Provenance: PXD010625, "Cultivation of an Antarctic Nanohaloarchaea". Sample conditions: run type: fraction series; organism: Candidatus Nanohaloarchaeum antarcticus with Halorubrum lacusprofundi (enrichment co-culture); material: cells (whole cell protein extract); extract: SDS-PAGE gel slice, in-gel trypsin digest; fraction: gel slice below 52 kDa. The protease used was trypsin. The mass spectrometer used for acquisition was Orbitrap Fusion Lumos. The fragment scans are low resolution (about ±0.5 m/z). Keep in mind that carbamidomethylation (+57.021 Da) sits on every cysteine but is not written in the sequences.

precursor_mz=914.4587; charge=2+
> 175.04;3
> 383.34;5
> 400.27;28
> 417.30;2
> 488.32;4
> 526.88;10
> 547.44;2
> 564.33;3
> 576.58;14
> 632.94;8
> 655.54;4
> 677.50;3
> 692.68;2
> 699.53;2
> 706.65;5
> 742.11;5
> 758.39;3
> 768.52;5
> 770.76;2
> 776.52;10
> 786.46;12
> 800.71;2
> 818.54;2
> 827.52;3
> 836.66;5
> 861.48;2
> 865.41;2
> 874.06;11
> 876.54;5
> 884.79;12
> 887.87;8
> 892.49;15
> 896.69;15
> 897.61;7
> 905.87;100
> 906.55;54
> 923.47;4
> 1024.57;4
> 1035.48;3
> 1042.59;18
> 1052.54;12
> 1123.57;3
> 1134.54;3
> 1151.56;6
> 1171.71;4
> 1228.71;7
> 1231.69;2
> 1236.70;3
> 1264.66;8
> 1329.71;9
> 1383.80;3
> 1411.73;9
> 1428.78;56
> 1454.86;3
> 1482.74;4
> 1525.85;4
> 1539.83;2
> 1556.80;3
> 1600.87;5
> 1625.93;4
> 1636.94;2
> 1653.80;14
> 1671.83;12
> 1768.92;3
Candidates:
  RAGDVTGEHEVLFAGNR | 0.99
Modifications: none
Calculated monoisotopic mass: 1826.9024 Da
Matched intensity: 69%
Precursor neutral mass: 1826.903 Da
Marked peaks: {"905.87": "precursor-H2O^2", "1428.78": "y13", "400.27": "b4", "1042.59": "y9", "576.58": "b11^2", "1653.80": "b16", "1052.54": "b10", "786.46": "b8", "1671.83": "y16", "776.52": "y7", "526.88": "b10^2", "1411.73": "b13", "1329.71": "y12", "632.94": "b12^2", "1264.66": "b12", "1228.71": "y11", "1151.56": "b11", "768.52": "b8-H2O", "1600.87": "y15", "836.66": "y16^2", "383.34": "b4-NH3", "1482.74": "b14", "1171.71": "y10", "1525.85": "y14-H2O", "1625.93": "a16", "923.47": "b9", "564.33": "y5", "175.04": "y1", "677.50": "y6", "1383.80": "a13", "1236.70": "a12", "1454.86": "a14", "1134.54": "b11-NH3", "1123.57": "a11", "1035.48": "b10-NH3", "1539.83": "b15", "547.44": "y5-NH3", "1636.94": "b16-NH3", "417.30": "y4"}